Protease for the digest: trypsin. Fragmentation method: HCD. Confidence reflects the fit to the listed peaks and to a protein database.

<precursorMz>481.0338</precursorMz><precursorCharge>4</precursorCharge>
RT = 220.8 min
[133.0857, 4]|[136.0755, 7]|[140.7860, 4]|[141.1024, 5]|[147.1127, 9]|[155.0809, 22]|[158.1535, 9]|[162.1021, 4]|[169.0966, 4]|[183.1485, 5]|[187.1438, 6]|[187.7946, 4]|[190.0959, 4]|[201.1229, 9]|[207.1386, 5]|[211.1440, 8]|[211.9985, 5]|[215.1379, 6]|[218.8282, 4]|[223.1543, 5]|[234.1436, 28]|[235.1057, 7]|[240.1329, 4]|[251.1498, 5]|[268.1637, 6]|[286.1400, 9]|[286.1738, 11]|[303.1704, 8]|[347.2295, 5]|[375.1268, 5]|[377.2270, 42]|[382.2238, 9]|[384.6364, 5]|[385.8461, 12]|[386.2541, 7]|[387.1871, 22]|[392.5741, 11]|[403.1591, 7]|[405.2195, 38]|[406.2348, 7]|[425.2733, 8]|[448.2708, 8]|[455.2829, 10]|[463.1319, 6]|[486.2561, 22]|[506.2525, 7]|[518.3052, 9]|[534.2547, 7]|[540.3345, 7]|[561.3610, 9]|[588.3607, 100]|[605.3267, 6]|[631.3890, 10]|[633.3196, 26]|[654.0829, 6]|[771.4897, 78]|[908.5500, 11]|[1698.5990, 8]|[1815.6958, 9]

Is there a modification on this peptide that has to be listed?
No reportable modification.

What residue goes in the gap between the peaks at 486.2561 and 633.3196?
The gap is 147.0635, which matches phenylalanine (F), residue mass 147.0684.

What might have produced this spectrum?
VTGLDFIPGLHPILTLSK [99%]

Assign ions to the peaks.
y1: 147.1127
internal-PG: 155.0809
internal-IP-28: 183.1485
internal-LT-28: 187.1438
b2: 201.1229
internal-IP: 211.1440
internal-LT: 215.1379
internal-LH-28: 223.1543
y2: 234.1436
b3-18: 240.1329
internal-LH: 251.1498
internal-IPG: 268.1637
internal-GLD: 286.1400
y3: 347.2295
y7^2: 386.2541
internal-TGLD: 387.1871
y11^3: 392.5741
internal-PILT: 425.2733
y4: 448.2708
b5: 486.2561
y5: 561.3610
y11^2: 588.3607
a6: 605.3267
b6: 633.3196
y7: 771.4897
y8: 908.5500

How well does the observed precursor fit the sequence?
Error -1.2 ppm vs. calculated m/z 481.0344.

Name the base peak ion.
Assignment for m/z 588.3607: y11^2, i.e. the last 11 residues (PGLHPILTLSK), charge 2+.

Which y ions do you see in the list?
y1, y2, y3, y4, y5, y7, y8 and y11.

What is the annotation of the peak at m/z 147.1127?
m/z 147.1127 is labelled y1, which refers to the last residue (K), charge 1+.